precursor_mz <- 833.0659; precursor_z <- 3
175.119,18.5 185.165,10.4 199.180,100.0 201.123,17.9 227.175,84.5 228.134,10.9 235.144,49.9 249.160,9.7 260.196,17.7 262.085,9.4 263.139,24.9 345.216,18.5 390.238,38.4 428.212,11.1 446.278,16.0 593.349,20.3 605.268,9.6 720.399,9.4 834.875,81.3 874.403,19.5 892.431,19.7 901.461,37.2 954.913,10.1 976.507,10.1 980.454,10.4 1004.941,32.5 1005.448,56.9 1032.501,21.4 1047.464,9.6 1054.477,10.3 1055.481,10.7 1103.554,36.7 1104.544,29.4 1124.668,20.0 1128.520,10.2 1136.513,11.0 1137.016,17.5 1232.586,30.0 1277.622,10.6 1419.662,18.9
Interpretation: LLYVTC[+57.0215]SQNWEAMGNHFWIK
Reliability: 99%
Modifications: carbamidomethylation on C6 | Precursor error: +1.6 ppm | Explained intensity: 59% | Protein match: Transformation/transcription domain-associated protein (TRRAP, Q9Y4A5) | Species: Homo sapiens | Measured neutral mass: 2496.176 Da | Order taken from the database: T5-C6, S7-W10, E11-A12, G14-H16, I19-K20
Fragment annotation: 199.180 -> a2, 201.123 -> int. VT, 227.175 -> b2, 235.144 -> int. YV-CO, 260.196 -> y2, 262.085 -> int. TC[+57.0215], 263.139 -> int. YV, 390.238 -> b3, 446.278 -> y3, 593.349 -> y4, 874.403 -> y14^2, 901.461 -> y7, 1004.941 -> y16^2, 1005.448 -> y16^2 M+1, 1032.501 -> y8, 1054.477 -> y17^2, 1232.586 -> y10

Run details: Sample organism: Homo sapiens. Digestion: trypsin. The peptide ions were fragmented by HCD.